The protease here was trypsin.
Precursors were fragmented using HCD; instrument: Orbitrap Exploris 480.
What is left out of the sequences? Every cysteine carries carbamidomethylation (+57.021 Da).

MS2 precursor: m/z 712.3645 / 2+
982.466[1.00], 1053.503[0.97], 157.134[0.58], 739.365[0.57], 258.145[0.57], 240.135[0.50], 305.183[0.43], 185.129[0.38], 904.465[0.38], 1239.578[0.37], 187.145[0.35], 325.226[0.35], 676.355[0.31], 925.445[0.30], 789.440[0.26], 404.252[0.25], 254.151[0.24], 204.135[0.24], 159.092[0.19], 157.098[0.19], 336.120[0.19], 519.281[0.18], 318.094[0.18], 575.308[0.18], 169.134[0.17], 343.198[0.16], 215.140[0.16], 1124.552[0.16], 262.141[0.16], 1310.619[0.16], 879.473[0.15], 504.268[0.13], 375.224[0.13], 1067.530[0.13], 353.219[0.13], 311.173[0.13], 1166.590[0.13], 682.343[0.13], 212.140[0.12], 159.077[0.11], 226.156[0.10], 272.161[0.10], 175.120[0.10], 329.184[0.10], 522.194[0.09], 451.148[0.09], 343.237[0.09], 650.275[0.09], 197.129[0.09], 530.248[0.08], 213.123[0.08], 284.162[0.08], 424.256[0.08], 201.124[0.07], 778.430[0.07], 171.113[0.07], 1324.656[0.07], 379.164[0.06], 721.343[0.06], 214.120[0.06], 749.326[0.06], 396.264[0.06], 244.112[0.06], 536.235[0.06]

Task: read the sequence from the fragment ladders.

The 2+ precursor ion, m/z 712.3645, has neutral mass 1422.714 Da.

The y ions, taken from the C-terminus, build up from water plus a proton (19.018):
y2 204.135: +185.117 = perhaps G + K (order unknown)
y3 305.183: +101.048 = T
y4 404.252: +99.069 = V
y5 519.281: +115.029 = D
y6 682.343: +163.062 = Y
y7 739.365: +57.022 = G
y8 925.445: +186.080 = W
y9 982.466: +57.021 = G
y10 1053.503: +71.037 = A
y11 1166.590: +113.087 = L/I
y13 1324.656: +158.066 = perhaps A + S, or G + T (order unknown)
What remains between the final y ion and the whole peptide (MH+)? 99.07 = V

b ladder, read from the N-terminal end, beginning with a proton (1.007):
b? 157.098: +156.091 = perhaps R, or G + V (order unknown)
b? 258.145: +101.047 = T

The complement of y 1324.656 lies 57.02 from b 157.098: G

These singly charged ions give only part of the sequence: VGTLAGWGYDVT[gap 185.117]. Any L could be I.

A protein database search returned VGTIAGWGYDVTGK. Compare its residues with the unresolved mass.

185.117 Da is GK, whose residues add up to 185.116.
The peptide's calculated mass is 1422.714 Da.

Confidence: 99%
Identified fragments:
y2 204.135
y3 305.183
y4 404.252
y5 519.281
y6 682.343
y7 739.365
y8 925.445
y9 982.466
y10 1053.503
y11 1166.590
y13 1324.656
b2 157.098
b3 258.145
b3-18 240.135
b4-18 353.219
b5-18 424.256
internal-GT 159.077
internal-TI-28 187.145
internal-TI-18 197.129
internal-VT 201.124
internal-TI 215.140
internal-GTI-18 254.151
internal-GTI 272.161
internal-GYD 336.120
internal-GTIA 343.198
imm W 159.092
Another precursor seems to contribute: LADGYDLTAELDK, 2+, precursor 712.35. Ions: b2 185.129, y2 262.141, y3 375.224, y4 504.268, y5 575.308, y6 676.355, y7 789.440, y8 904.465, y9 1067.530, y10 1124.552, y11 1239.578, y12 1310.619